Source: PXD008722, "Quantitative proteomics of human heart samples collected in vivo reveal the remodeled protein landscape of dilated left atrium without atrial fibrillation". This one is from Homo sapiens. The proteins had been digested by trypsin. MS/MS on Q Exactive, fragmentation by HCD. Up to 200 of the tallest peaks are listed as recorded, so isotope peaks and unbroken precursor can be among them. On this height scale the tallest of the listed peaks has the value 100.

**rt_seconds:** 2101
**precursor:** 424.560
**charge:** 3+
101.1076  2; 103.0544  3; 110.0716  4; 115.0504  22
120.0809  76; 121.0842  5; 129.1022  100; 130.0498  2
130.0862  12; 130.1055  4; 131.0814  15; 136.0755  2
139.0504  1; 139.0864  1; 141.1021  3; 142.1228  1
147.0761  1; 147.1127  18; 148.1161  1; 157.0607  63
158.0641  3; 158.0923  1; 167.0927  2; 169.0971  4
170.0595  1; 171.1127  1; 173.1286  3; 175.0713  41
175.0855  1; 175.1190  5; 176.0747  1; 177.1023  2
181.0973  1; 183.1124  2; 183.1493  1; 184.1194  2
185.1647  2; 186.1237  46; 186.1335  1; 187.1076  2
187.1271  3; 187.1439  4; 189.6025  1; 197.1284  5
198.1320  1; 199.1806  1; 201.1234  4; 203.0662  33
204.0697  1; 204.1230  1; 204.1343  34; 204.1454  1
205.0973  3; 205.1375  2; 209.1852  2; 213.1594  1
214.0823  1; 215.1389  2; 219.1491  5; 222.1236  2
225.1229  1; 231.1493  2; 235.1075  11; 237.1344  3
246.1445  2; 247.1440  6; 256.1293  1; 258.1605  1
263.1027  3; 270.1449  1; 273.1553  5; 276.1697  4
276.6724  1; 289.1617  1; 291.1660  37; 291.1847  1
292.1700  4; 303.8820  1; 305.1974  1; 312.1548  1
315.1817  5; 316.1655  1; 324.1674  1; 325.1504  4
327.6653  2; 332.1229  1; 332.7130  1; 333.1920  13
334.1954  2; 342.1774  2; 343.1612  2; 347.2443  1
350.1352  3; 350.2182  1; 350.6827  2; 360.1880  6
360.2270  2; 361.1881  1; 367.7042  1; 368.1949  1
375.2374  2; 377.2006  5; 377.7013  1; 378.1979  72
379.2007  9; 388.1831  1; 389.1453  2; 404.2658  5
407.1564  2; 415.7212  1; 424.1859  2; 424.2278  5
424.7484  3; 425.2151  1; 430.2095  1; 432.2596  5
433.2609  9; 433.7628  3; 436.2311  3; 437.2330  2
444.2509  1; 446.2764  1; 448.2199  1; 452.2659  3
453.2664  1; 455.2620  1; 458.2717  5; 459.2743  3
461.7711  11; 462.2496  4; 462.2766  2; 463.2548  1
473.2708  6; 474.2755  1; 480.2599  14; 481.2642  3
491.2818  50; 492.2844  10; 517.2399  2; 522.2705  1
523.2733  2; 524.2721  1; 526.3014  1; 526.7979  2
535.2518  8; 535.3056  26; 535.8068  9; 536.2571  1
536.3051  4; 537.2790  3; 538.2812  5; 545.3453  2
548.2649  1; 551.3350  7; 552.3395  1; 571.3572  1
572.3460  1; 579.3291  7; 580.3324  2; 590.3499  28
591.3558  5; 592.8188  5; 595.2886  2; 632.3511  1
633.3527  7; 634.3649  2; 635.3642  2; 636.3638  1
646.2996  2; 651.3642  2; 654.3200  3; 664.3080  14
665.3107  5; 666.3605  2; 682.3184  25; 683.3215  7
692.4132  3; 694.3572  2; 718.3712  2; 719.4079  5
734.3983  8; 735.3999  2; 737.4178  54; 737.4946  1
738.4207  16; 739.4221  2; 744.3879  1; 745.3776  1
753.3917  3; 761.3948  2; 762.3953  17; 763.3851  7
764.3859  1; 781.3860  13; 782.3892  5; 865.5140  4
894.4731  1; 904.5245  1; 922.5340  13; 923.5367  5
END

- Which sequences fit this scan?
  1. SDFGKFVLSSGK: 0.99

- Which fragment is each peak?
  101.1076 (K immonium); 120.0809 (F immonium); 121.0842 (F immonium isotope); 129.1022 (y1-H2O); 130.0862 (y1-NH3); 130.1055 (y1-H2O isotope); 147.1127 (y1); 148.1161 (y1 isotope); 173.1286 (internal LS-CO); 175.0713 (a2); 176.0747 (a2 isotope); 177.1023 (internal FG-CO); 183.1124 (internal LS-H2O); 185.1647 (internal VL-CO); 186.1237 (y2-H2O); 187.1076 (y2-NH3); 187.1271 (y2-H2O isotope); 189.6025 (y4++); 201.1234 (internal LS); 203.0662 (b2); 204.0697 (b2 isotope); 204.1343 (y2); 205.0973 (internal FG); 205.1375 (y2 isotope); 213.1594 (internal VL); 219.1491 (internal FV-CO); 235.1075 (internal DF-CO); 246.1445 (y5++); 247.1440 (internal FV); 263.1027 (internal DF); 273.1553 (y3-H2O); 276.1697 (internal KF); 291.1660 (y3); 292.1700 (y3 isotope); 332.1229 (b3-H2O); 333.1920 (internal FGK); 334.1954 (internal FGK isotope); 350.1352 (b3); 360.1880 (y4-H2O); 360.2270 (internal FVL); 361.1881 (y4-H2O isotope); 375.2374 (internal KFV); 378.1979 (y4); 379.2007 (y4 isotope); 389.1453 (b4-H2O); 407.1564 (b4); 432.2596 (internal GKFV); 433.2609 (y8++); 433.7628 (y8++ isotope); 448.2199 (internal DFGK); 461.7711 (y9++); 462.2766 (y9++ isotope); 473.2708 (y5-H2O); 474.2755 (y5-H2O isotope); 480.2599 (internal FGKF); 481.2642 (internal FGKF isotope); 491.2818 (y5); 492.2844 (y5 isotope); 517.2399 (b5-H2O); 526.3014 (y10-H2O++); 535.2518 (b5); 535.3056 (y10++); 535.8068 (y10++ isotope); 536.2571 (b5 isotope); 536.3051 (y10++ 2nd isotope); 590.3499 (y6); 591.3558 (y6 isotope); 592.8188 (y11++); 654.3200 (a6); 664.3080 (b6-H2O); 665.3107 (b6-H2O isotope); 682.3184 (b6); 683.3215 (b6 isotope); 719.4079 (y7-H2O); 737.4178 (y7); 738.4207 (y7 isotope); 739.4221 (y7 2nd isotope); 753.3917 (a7); 781.3860 (b7); 782.3892 (b7 isotope); 865.5140 (y8); 894.4731 (b8); 904.5245 (y9-H2O); 922.5340 (y9); 923.5367 (y9 isotope)

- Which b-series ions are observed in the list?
  b2, b3, b4, b5, b6, b7 and b8.

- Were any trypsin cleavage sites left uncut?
  1 missed, following K5.